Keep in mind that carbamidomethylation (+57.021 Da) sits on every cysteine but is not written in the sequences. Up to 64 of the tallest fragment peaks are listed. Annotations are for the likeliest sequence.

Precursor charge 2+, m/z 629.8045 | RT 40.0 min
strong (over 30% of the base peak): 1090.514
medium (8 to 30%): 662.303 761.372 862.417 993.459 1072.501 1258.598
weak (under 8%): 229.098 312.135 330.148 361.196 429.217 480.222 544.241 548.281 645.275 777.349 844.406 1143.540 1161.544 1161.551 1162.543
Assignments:
- 1090.514: y8+
- 862.417: y6+
- 1072.501: y8-H2O+
- 1258.598: precursor+
- 993.459: y7+
- 662.303: y4+
- 761.372: y5+
- 1161.551: y9+
- 330.148: int. PMT
- 544.241: int. PMTVD
- 844.406: y6-H2O+
- 312.135: int. PMT-H2O
- 361.196: y2+
- 229.098: int. PM
- 1143.540: y9-H2O+
- 429.217: int. PMTV
- 480.222: b5-H2O+
- 645.275: y4-NH3+
Call: PAPMTVDWWR
Probability: 99%
Error: -1.6 ppm
Intensity explained: 95%
Cleavages seen: 7 of 9
Protein's organism: Caulobacter vibrioides
Measured neutral mass: 1257.594 Da

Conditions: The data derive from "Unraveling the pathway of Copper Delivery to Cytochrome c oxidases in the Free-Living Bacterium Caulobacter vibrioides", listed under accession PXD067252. The sample was taken from Caulobacter vibrioides NA1000. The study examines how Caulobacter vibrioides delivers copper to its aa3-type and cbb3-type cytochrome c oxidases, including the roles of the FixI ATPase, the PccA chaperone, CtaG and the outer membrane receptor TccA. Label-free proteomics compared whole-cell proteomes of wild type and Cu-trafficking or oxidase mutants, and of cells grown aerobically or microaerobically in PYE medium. Experimental condition: strain: NA1000; material: whole cells. Proteins were subjected to digestion with trypsin. These spectra were measured on timsTOF Pro.